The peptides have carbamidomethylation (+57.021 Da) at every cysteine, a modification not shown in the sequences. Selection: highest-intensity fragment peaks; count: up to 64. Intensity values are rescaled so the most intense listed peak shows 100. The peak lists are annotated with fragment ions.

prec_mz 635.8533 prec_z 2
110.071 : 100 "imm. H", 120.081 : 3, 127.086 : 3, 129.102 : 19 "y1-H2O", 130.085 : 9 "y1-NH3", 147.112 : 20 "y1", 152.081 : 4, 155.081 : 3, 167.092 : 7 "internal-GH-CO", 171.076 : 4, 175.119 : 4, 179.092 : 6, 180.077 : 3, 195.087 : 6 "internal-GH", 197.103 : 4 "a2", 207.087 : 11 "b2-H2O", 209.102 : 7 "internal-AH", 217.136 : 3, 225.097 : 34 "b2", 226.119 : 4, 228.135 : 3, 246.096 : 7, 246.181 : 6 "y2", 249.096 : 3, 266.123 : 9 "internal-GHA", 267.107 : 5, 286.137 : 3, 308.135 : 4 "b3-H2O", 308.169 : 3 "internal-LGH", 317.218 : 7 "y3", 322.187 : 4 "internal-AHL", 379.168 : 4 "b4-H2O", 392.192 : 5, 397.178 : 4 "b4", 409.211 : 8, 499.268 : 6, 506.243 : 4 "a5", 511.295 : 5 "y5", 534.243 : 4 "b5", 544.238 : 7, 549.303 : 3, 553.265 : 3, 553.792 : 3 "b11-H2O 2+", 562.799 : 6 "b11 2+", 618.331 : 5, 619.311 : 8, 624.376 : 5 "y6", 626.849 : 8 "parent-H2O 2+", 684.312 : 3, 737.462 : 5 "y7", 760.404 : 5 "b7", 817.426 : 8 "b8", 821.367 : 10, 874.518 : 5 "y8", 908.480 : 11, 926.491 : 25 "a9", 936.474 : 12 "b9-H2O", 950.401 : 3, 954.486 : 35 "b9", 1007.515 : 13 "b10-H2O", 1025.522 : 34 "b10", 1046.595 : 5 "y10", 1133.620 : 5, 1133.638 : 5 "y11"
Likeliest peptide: HSTAHLLGHAVK (firm, 99%)
Theoretical neutral mass: 1269.6942 Da; Precursor mass error: -1.7 ppm; Cleavages seen: 10 of 11; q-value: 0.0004; Measured neutral mass: 1269.692 Da

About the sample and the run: enzyme=trypsin. Source instrument: Q Exactive. Peaks come from MaxQuant's processed lists, in which most multiply charged fragments are given as 1+.